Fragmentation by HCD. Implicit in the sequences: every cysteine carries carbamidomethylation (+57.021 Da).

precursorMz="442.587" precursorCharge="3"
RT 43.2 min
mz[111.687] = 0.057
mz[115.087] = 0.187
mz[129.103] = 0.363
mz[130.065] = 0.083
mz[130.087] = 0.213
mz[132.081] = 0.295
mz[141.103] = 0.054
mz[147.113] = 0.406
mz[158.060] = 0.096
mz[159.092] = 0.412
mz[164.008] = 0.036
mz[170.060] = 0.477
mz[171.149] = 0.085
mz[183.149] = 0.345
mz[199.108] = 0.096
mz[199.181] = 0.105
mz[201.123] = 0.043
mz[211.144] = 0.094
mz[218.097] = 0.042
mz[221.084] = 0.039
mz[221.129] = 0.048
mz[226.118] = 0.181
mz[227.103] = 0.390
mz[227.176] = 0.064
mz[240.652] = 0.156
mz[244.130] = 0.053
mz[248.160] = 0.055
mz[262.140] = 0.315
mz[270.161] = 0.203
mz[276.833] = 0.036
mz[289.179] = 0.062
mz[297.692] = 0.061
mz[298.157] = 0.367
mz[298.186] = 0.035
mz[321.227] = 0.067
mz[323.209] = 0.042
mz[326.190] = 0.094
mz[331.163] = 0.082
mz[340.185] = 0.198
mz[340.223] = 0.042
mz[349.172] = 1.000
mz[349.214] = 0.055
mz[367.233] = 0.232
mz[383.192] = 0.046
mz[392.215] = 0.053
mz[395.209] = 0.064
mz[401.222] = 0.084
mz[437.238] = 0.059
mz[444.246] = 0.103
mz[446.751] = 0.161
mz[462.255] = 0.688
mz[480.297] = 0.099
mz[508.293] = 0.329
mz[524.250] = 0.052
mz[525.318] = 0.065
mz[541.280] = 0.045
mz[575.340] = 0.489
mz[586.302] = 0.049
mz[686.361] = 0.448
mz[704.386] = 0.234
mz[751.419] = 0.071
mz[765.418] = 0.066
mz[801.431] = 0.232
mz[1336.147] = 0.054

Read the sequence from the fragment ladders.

The precursor has m/z 442.587 and charge 3+, which gives a neutral mass of 1324.739 Da.

With water plus a proton (19.018) as the starting point, the y ladder from the C-terminus reads:
y1 147.113: +128.095 = K
y2 262.140: +115.027 = D
y3 349.172: +87.032 = S
y4 462.255: +113.083 = L/I
y5 575.340: +113.085 = L/I
y6 704.386: +129.046 = E
y7 801.431: +97.045 = P
Interval from the last y ion to the full peptide (MH+): 524.32 = unidentified residues

b series, reading in from the N-terminus, initial value a proton (1.007):
b? 525.318: +524.311 = unidentified residues
b? 751.419: +226.101 = a gap that may be E + P (this step gives no order)

Putting the steps together: [524.311 Da]PELLSDK. This is not a full sequence. L stands for leucine or isoleucine, which have the same mass.

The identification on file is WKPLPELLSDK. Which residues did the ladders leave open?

524.311 Da is WKPL, whose residues add up to 524.311.
Calculated mass 1324.739 Da; observed 1324.739 Da.

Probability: 0.99
Assigned peaks: 147.11 y1, 262.14 y2, 349.17 y3, 462.26 y4, 575.34 y5, 704.39 y6, 801.43 y7, 401.22 y7++, 525.32 b4, 751.42 b6, 129.10 y1-H2O, 130.09 y1-NH3, 244.13 y2-H2O, 331.16 y3-H2O, 444.25 y4-H2O, 392.22 y7-H2O++, 298.16 b2-NH3, 395.21 b3-NH3, 508.29 b4-NH3, 183.15 int PL-CO, 199.11 int PE-CO, 199.18 int LL-CO, 201.12 int LS, 211.14 int PL, 227.10 int PE, 227.18 int LL, 340.19 int LPE, 437.24 int PLPE, 159.09 immonium W